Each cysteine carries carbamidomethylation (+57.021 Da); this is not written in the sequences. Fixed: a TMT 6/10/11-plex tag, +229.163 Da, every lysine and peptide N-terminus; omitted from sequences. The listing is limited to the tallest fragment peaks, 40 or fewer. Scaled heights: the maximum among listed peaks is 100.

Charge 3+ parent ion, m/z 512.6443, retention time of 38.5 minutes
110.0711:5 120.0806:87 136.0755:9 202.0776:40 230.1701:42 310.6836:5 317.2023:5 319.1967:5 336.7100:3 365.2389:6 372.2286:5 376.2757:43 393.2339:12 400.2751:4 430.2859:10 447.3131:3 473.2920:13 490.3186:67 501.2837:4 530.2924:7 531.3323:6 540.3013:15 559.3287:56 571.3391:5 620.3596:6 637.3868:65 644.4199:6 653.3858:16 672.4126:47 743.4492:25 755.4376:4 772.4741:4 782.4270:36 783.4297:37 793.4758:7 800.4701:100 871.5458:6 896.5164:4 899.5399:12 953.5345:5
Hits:
1. SLELAGVFNK (0.99)
Molecular formula: C65[13C]8H120N14[15N]2O19; Calculated mass: 1534.9125 Da; Intensity explained: 74%; Bond coverage: 9 of 9; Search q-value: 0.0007; Neutral mass: 1534.911 Da; Peptide ends: one end was not made by the enzyme
Explained peaks: 120.0806 imm F, 230.1701 tag ion, 310.6836 y3-NH3++, 317.2023 b1, 319.1967 y3++, 376.2757 y1, 430.2859 b2, 473.2920 y2-NH3, 490.3186 y2, 531.3323 a3, 559.3287 b3, 620.3596 y3-NH3, 637.3868 y3, 644.4199 a4, 672.4126 b4, 743.4492 b5, 772.4741 a6, 793.4758 y5, 800.4701 b6, 871.5458 a7, 899.5399 b7

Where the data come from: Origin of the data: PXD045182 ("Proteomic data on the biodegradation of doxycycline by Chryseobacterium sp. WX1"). Derived from Chryseobacterium sp. P567. The sample: strain: WX1; material: cells; time: 24 h; medium: doxycycline degradation medium. Digestion protease: trypsin. The peptide ions were fragmented by HCD; the mass spectrometer was Orbitrap Exploris 480.